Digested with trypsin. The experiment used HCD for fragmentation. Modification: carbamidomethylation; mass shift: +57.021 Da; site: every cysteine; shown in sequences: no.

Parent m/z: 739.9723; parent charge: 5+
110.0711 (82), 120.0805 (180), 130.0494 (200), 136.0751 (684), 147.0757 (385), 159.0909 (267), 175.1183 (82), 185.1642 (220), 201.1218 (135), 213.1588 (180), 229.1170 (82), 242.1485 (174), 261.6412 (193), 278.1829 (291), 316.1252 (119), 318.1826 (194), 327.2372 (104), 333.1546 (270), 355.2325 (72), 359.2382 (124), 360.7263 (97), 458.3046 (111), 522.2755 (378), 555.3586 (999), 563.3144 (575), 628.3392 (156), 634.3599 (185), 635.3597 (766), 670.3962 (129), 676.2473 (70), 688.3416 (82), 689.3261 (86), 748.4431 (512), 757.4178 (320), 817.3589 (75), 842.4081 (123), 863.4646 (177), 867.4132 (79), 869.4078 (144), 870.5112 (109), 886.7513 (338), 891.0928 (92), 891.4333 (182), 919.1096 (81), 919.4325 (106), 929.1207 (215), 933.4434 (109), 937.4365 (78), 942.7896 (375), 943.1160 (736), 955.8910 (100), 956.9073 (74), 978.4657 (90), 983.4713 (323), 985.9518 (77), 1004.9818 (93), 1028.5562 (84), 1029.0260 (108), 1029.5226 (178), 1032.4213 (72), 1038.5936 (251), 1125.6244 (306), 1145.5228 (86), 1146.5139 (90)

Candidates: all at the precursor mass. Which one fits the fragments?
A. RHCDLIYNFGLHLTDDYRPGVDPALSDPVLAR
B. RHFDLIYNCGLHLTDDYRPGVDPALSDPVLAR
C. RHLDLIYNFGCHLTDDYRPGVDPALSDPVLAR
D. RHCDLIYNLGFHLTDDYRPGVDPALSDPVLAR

Candidate C, RHLDLIYNFGCHLTDDYRPGVDPALSDPVLAR. Series b and y, matched ions: 16 for A, 16 for B, 24 for C and 16 for D.

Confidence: 99%
Fragment matches: 175.1183 y(1); 359.2382 y(3); 458.3046 y(4); 555.3586 y(5); 278.1829 y(5)^2; 670.3962 y(6); 757.4178 y(7); 870.5112 y(8); 1038.5936 y(10); 863.4646 y(16)^2; 1029.0260 y(19)^2; 891.0928 y(24)^3; 929.1207 y(25)^3; 983.4713 y(26)^3; 522.2755 b(4); 261.6412 b(4)^2; 635.3597 b(5); 318.1826 b(5)^2; 748.4431 b(6); 985.9518 b(16)^2; 1145.5228 b(18)^2; 886.7513 b(22)^3; 919.1096 b(23)^3; 942.7896 b(24)^3; 919.4325 b(15)-H2O^2; 185.1642 internal-VL-CO; 201.1218 internal-LS; 213.1588 internal-VL; 229.1170 internal-LD; 110.0711 H immonium; 120.0805 F immonium; 136.0751 Y immonium; 891.4333 y(24)^3 13C; 943.1160 b(24)^3 13C; 1029.5226 y(19)^2 13C